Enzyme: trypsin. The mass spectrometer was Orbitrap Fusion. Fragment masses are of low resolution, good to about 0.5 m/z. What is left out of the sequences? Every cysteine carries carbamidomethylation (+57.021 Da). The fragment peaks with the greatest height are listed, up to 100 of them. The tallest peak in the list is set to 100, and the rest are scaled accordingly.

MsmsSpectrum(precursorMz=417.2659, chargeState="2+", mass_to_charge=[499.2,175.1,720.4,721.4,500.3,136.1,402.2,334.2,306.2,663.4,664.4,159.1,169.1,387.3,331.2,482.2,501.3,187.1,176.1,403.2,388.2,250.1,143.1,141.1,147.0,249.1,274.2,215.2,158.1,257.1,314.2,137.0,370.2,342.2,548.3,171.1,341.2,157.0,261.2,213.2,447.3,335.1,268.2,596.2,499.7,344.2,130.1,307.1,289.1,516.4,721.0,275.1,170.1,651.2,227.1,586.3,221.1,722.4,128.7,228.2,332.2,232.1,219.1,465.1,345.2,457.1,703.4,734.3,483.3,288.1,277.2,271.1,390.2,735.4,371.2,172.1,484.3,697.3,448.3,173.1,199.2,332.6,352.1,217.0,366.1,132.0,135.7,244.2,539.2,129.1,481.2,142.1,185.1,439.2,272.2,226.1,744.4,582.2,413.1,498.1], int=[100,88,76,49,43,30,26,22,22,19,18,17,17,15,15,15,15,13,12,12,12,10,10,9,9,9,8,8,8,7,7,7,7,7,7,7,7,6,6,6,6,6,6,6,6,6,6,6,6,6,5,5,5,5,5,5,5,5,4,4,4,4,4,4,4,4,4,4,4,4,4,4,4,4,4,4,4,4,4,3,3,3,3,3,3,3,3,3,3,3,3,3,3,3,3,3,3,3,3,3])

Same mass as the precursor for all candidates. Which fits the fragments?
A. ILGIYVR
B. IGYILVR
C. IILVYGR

B, i.e. IGYILVR. The matched b and y ions number 4 for A, 10 for B and 5 for C.

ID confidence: very strong
Marked peaks: y1 = 175.1, y2 = 274.2, y3 = 387.3, y4 = 500.3, y5 = 663.4, y6 = 720.4, b2 = 171.1, b3 = 334.2, b4 = 447.3, y1-NH3 = 158.1, y3-NH3 = 370.2, y6-NH3 = 703.4, a2 = 143.1, a3 = 306.2, Imm-Y = 136.1, y4 isotope = 501.3